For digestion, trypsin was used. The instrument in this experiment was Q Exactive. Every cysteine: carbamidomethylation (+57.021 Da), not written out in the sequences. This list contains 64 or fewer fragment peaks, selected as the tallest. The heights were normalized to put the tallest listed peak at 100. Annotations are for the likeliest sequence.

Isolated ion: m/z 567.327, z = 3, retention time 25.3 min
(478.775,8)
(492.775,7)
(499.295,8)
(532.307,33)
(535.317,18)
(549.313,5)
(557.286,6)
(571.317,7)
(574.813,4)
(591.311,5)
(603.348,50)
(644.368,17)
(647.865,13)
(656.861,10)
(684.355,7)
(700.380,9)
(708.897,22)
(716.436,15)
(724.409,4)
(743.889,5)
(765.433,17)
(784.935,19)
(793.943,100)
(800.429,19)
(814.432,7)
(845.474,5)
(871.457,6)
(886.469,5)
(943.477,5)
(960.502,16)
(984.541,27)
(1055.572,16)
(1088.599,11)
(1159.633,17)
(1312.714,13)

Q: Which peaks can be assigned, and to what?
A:
ion	m/z
b9^2	492.775
y5	532.307
b10^2	549.313
y11-H2O^2	571.317
y6	603.348
y12^2	644.368
b13^2	656.861
y13-NH3^2	700.380
y13^2	708.897
y7	716.436
y14^2	765.433
y15-H2O^2	784.935
y15^2	793.943
y8	845.474
y9-NH3	943.477
y9	960.502
b9	984.541
y10	1088.599
y11	1159.633
b13	1312.714

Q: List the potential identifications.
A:
1. IGLEKAKDELAGSIQK [99%]

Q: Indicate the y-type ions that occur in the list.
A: y5, y6, y7, y8, y9, y10, y11, y12, y13, y14 and y15.

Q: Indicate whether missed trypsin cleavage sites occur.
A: 2, after K5 and K7.

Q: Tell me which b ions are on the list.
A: b9, b10 and b13.